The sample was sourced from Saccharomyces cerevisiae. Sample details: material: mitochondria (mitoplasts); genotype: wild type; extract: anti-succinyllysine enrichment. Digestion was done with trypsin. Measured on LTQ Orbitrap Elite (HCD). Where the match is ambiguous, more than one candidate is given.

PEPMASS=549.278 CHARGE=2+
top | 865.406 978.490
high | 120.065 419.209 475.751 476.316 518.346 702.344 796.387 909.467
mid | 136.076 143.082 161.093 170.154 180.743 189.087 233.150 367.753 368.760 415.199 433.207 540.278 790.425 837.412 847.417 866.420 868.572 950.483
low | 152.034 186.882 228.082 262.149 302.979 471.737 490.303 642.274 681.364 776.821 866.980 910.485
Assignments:
m/z 120.065: y1
m/z 233.150: y2
m/z 681.364: y5
m/z 796.387: y6
m/z 909.467: y7
m/z 189.087: b2
m/z 702.344: b6
m/z 865.406: b7
m/z 433.207: b7²⁺
m/z 978.490: b8
m/z 161.093: a2
m/z 837.412: a7
m/z 540.278: parent-H2O²⁺
m/z 136.076: imm(Y)
Match: STLDREYIT, firm, 99%
Modifications: none
Formula: C47H76N12O18
Calculated mass: 1096.5401 Da
Matched intensity: 62%
Backbone bonds with an ion: 6 of 8
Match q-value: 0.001
Source protein: Cytochrome b-c1 complex subunit 2, mitochondrial (QCR2, P07257)
Precursor neutral mass: 1096.541 Da
Termini: one end was not made by the enzyme